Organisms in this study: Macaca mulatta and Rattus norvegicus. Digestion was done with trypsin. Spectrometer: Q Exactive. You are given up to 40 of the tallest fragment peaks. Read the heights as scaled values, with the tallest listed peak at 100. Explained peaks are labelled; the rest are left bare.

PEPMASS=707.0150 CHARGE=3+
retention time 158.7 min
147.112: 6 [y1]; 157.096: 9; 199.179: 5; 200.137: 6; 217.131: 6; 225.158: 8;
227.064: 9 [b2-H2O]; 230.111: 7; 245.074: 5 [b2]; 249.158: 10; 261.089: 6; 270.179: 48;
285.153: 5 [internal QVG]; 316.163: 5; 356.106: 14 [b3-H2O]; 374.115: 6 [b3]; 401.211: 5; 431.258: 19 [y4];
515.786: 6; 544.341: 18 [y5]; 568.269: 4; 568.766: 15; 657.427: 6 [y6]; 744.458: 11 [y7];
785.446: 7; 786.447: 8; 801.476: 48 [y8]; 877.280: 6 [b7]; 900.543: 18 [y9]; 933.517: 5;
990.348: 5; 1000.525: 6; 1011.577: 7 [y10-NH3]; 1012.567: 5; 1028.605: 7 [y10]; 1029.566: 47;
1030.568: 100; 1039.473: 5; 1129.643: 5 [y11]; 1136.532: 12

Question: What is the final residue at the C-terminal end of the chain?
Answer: Lysine (K).

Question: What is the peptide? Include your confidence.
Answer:
* EDEMEENLTQVGSILGNLK, probability 99%

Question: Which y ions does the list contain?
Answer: y1, y4, y5, y6, y7, y8, y9, y10 and y11.

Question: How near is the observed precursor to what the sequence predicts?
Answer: The error is +3.8 ppm relative to the theoretical m/z of 707.0123.